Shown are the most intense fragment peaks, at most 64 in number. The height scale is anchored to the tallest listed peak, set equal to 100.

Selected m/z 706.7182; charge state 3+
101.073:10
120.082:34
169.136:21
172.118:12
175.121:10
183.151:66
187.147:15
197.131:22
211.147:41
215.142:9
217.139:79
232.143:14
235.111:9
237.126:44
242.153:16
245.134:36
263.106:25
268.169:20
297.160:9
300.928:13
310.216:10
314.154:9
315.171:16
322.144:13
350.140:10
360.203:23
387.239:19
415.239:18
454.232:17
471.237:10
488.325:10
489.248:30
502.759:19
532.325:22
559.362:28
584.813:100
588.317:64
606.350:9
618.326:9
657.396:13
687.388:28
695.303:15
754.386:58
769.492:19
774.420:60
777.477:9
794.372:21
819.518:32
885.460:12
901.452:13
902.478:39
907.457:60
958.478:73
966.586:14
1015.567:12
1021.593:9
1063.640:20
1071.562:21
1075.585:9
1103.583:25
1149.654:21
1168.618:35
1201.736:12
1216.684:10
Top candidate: ISNIQDVLPVLQSVVEQGR plus an aluminium ion in place of three protons (+23.958 Da), site not determined
Match confidence: 90%
Annotation:
101.073: Imm-Q
175.121: y1
232.143: y2
297.160: b3-H2O
310.216: internal VLP
315.171: b3
360.203: y3
471.237: y4-H2O
489.248: y4
588.317: y5
606.350: y11++
687.388: y6
695.303: b6
774.420: y7
794.372: b7
885.460: y8-NH3
902.478: y8
907.457: b8
1015.567: y9
1075.585: a10
1103.583: b10

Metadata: Conditions of this sample: material: bacterial cells; medium: meat simulation medium; time: exponential growth phase. Digestion protease: trypsin. Peptides were fragmented with HCD and the spectra were recorded on Q Exactive HF-X.